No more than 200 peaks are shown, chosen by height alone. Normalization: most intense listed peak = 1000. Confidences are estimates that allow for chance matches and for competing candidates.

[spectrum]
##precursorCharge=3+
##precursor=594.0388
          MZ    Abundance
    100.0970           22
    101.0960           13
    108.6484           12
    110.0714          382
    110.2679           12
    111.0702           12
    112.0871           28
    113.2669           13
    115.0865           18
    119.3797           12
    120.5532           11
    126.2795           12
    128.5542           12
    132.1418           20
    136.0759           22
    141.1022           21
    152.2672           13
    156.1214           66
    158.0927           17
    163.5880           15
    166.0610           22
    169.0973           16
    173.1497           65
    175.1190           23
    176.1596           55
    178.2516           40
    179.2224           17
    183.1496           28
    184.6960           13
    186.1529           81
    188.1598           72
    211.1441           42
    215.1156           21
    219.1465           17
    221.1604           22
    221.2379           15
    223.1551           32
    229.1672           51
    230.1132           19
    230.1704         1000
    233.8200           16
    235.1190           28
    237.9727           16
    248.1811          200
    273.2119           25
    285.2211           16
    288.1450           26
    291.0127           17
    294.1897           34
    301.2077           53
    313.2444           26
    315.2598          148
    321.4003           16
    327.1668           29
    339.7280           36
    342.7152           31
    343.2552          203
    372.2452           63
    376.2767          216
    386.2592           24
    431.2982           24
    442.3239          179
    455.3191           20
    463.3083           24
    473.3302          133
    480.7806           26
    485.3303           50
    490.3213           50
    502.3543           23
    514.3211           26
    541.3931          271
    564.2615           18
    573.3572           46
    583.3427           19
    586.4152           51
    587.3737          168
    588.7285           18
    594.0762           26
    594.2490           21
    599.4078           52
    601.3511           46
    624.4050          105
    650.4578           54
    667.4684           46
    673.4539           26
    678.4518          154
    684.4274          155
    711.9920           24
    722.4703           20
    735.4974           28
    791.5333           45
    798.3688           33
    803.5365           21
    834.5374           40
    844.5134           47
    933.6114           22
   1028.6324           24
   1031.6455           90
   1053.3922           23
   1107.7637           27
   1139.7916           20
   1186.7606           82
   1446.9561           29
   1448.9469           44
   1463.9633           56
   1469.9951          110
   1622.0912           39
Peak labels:
- y1, 376.2767
- y2, 490.3213
- y3, 587.3737
- y3++, 294.1897
- y4, 684.4274
- y4++, 342.7152
- b1, 343.2552
- b2, 442.3239
- b3, 541.3931
- b4, 678.4518
- b4++, 339.7280
- b5, 791.5333
- a1, 315.2598
- a4, 650.4578
- imm H, 110.0714
- tag ion, 230.1704
Putative peptide: (tmt)-IVVHLHPAPPNK(tmt) 0.99
Elemental formula: C78[13C]8H140N20[15N]2O18 | Calculated mass: 1779.0925 Da | Precursor error: +1.2 ppm | Matched intensity: 50% | Bond coverage: 9 of 11 | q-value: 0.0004 | Protein match: Vacuolar protein-sorting-associated protein 36 (VPS36, Q86VN1) | Position in protein: 82-93 | Neutral mass: 1779.095 Da

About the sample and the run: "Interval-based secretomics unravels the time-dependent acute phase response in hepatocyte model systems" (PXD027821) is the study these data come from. Derived from Homo sapiens. Sample conditions: material: secretome (cell culture supernatant). Enzymatic digestion was performed using trypsin. MS instrument: Q Exactive.